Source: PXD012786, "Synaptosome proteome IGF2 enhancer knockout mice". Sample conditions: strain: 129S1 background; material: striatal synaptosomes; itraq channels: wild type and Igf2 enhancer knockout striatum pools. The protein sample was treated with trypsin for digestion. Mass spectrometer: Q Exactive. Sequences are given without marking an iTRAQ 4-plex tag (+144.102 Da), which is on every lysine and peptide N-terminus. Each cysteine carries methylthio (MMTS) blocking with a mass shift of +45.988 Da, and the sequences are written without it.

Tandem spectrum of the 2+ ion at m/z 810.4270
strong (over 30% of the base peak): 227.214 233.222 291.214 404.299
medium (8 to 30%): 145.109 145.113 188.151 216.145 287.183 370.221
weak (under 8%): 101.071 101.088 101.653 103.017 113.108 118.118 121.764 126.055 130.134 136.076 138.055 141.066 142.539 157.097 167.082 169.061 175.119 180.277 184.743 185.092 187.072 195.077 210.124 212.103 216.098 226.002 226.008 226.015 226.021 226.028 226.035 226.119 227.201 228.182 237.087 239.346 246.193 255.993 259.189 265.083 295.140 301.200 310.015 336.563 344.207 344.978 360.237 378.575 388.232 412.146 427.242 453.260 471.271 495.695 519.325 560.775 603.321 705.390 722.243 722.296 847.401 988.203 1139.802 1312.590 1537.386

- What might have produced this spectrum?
  AATTNPSQGEDLK, confident

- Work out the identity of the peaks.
  291.214 is y1 | 404.299 is y2 | 519.325 is y3 | 705.390 is y5 | 216.145 is b1 | 287.183 is b2 | 388.232 is b3 | 603.321 is b5 | 370.221 is b3-H2O | 471.271 is b4-H2O | 188.151 is a1 | 259.189 is a2 | 360.237 is a3 | 101.071 is immonium Q | 145.109 is intact tag

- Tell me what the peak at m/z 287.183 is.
  Identity of m/z 287.183: b2 - the first 2 residues (AA), charge 1+.

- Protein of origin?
  Neural cell adhesion molecule 1 (Ncam1, P13595), residues 1010 to 1022.

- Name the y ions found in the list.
  y1, y2, y3 and y5.

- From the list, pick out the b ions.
  b1, b2, b3 and b5.